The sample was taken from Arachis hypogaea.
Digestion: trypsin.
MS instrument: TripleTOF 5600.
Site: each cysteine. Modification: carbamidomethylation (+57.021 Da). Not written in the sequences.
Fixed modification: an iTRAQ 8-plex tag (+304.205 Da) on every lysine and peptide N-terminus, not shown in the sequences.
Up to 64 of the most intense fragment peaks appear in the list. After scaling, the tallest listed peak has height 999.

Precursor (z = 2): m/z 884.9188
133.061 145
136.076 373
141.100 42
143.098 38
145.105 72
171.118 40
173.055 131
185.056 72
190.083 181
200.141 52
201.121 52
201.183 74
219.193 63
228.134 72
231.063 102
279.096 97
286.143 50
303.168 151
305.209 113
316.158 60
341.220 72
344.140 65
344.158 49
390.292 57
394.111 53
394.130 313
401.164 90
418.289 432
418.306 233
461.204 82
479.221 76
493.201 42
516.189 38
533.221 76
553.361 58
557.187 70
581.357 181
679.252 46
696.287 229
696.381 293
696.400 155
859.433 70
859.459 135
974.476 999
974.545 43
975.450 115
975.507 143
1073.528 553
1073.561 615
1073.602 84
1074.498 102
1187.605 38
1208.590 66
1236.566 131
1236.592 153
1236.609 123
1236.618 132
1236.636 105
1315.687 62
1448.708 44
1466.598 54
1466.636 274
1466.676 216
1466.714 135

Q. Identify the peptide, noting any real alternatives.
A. IYDYDVYNDLGD (confidence 0.99)

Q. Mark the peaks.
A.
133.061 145 ?
136.076 373 immonium Y
141.100 42 ?
143.098 38 ?
145.105 72 ?
171.118 40 ?
173.055 131 y2-H2O
185.056 72 ?
190.083 181 ?
200.141 52 ?
201.121 52 ?
201.183 74 ?
219.193 63 ?
228.134 72 ?
231.063 102 ?
279.096 97 int. YD
286.143 50 y3-H2O
303.168 151 ?
305.209 113 ?
316.158 60 ?
341.220 72 ?
344.140 65 ?
344.158 49 ?
390.292 57 ?
394.111 53 ?
394.130 313 ?
401.164 90 y4-H2O
418.289 432 b1
418.306 233 ?
461.204 82 ?
479.221 76 ?
493.201 42 ?
516.189 38 y5-NH3
533.221 76 y5
553.361 58 a2
557.187 70 int. YDYD
581.357 181 b2
679.252 46 y6-NH3
696.287 229 y6
696.381 293 b3
696.400 155 ?
859.433 70 ?
859.459 135 b4
974.476 999 b5
974.545 43 ?
975.450 115 ?
975.507 143 ?
1073.528 553 ?
1073.561 615 b6
1073.602 84 ?
1074.498 102 ?
1187.605 38 ?
1208.590 66 ?
1236.566 131 ?
1236.592 153 ?
1236.609 123 b7
1236.618 132 ?
1236.636 105 ?
1315.687 62 ?
1448.708 44 ?
1466.598 54 ?
1466.636 274 ?
1466.676 216 ?
1466.714 135 ?

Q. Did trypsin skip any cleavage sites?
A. No.

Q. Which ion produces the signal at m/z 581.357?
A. The annotation at m/z 581.357 is b2, which stands for the first 2 residues (IY), charge 1+.